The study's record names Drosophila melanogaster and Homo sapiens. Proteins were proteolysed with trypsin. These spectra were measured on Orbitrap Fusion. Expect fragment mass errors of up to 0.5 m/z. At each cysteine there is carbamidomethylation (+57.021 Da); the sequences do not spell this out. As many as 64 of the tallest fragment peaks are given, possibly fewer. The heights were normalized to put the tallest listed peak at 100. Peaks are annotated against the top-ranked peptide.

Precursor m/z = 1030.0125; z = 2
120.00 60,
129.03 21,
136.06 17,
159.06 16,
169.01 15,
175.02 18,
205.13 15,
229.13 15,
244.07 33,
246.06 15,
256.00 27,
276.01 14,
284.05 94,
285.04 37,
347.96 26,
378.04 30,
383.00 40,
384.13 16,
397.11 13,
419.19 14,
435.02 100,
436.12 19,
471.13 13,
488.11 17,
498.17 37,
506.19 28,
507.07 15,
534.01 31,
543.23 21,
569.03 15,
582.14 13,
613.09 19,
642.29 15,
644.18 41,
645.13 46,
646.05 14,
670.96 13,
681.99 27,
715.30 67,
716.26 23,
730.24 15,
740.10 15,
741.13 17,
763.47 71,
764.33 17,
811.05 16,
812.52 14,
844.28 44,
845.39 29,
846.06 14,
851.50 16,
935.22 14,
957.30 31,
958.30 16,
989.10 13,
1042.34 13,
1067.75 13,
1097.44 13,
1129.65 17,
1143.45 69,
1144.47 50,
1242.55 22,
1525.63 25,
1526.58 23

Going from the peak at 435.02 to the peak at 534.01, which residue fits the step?
A difference of 98.99 is observed; it matches valine (V), residue mass 99.07.

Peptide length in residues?
It has 19 residues.

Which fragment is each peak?
120.00 -> Imm-F, 159.06 -> Imm-W, 175.02 -> y1, 246.06 -> y2, 378.04 -> b3, 435.02 -> b4, 436.12 -> b4 isotope, 534.01 -> b5, 613.09 -> b6-H2O, 644.18 -> y6, 715.30 -> y7, 716.26 -> y7 isotope, 763.47 -> y14++, 844.28 -> y8, 845.39 -> y8 isotope, 957.30 -> y9, 958.30 -> y9 isotope, 1143.45 -> y11, 1144.47 -> y11 isotope, 1242.55 -> y12, 1525.63 -> y14, 1526.58 -> y14 isotope

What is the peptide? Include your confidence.
DDFGVPWVDAIEAPTSIAR
Est. probability: 0.99
Other candidates: none in contention

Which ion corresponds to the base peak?
That peak, m/z 435.02, is b4: the first 4 residues (DDFG), charge 1+.

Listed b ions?
b3, b4 and b5.

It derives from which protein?
Protein male-specific lethal-1 (msl-1, P50535, Drosophila melanogaster), residues 977 to 995; number of other genes with the same peptide: 10.